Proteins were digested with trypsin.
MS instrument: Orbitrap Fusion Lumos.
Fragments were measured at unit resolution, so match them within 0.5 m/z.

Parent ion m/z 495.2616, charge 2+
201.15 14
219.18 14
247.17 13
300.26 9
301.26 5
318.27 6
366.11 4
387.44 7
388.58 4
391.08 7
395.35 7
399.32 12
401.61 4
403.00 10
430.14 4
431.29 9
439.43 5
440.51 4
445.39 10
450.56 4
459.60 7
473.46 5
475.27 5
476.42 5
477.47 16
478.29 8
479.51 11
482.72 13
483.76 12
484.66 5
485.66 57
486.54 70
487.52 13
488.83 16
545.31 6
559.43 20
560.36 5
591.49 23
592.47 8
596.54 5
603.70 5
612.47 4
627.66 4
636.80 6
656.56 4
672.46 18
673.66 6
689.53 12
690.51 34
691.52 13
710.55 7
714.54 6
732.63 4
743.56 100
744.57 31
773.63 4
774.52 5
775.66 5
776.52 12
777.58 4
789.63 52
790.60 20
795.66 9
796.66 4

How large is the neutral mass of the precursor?
988.509 Da = 2 × (m/z − 1.00728).

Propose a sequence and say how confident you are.
AEVVSLDEK (prob. 0.99)

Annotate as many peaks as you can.
591.49 -> y5 | 690.51 -> y6 | 789.63 -> y7 | 395.35 -> y7^2+ | 201.15 -> b2 | 300.26 -> b3 | 399.32 -> b4 | 714.54 -> b7 | 672.46 -> y6-H2O | 486.54 -> precursor-H2O^2+ | 592.47 -> y5 M+1 | 691.52 -> y6 M+1 | 790.60 -> y7 M+1

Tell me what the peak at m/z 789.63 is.
What appears at m/z 789.63 is y7, namely the last 7 residues (VVSLDEK), charge 1+.

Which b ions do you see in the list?
b2, b3, b4 and b7.

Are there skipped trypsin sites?
No site was missed.

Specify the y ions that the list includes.
y5, y6 and y7.